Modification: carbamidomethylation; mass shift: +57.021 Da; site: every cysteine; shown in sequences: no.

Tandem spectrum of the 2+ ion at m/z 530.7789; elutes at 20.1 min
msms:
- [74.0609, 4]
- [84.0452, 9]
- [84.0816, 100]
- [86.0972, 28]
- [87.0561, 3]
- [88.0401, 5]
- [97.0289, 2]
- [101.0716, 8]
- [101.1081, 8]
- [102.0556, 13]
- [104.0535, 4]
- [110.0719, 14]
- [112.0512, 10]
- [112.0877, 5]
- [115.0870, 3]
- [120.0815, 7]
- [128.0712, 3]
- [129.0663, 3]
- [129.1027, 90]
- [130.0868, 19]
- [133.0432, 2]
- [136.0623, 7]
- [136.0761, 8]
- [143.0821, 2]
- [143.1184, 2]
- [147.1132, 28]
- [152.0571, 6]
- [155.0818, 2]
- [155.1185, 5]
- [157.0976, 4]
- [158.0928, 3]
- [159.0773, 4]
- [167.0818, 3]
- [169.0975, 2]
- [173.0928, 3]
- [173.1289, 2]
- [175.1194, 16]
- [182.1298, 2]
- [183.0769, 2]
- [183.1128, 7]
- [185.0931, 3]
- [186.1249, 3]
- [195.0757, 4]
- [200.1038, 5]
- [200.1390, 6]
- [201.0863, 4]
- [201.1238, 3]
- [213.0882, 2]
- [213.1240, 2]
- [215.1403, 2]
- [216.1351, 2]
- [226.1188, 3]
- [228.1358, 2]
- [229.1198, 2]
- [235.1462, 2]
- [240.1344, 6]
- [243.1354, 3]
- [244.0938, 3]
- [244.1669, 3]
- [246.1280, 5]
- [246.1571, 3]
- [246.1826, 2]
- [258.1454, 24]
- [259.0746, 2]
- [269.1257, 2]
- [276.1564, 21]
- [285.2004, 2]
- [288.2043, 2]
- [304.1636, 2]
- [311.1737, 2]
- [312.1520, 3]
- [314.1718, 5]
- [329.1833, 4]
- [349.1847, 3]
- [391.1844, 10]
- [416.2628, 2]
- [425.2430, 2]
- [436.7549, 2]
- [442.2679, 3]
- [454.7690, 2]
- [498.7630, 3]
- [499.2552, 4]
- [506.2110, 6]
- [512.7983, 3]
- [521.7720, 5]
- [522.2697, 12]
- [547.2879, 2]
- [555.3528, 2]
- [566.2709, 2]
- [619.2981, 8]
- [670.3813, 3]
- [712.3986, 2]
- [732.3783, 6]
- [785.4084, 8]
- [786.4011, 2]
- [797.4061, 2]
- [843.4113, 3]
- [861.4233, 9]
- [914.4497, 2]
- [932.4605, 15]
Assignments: 147.1132 y1 +K, 276.1564 y2 +E, 391.1844 y3 +D, 619.2981 y5 +DI, 732.3783 y6 +L, 861.4233 y7 +E, 932.4605 y8 +A, 200.1390 b2 +KA, 329.1833 b3 +E, 442.2679 b4 +L, 670.3813 b6 +DI, 785.4084 b7 +D, 914.4497 b8 +E, 129.1027 y1-H2O, 130.0868 y1-NH3, 258.1454 y2-H2O, 843.4113 y7-H2O, 182.1298 b2-H2O, 183.1128 b2-NH3, 311.1737 b3-H2O, 425.2430 b4-NH3, 213.1240 b4-NH3++, 101.1081 a1, 521.7720 parent-H2O++, 522.2697 parent-NH3++, 314.1718 internal AEL, 84.0452 imm E-H2O, 84.0816 imm K-NH3, 86.0972 imm L/I, 88.0401 imm D, 102.0556 imm E
First choice: KAELDIDEK
Match confidence: low
Other candidates: KALEDIDEK [very low]
Two adjacent residues could be the other way round.
Neutral mass: 1059.543 Da

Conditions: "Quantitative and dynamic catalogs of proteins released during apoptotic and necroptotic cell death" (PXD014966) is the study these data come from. Sample species: Homo sapiens. Proteolysis was carried out with trypsin. Precursor fragmentation: HCD.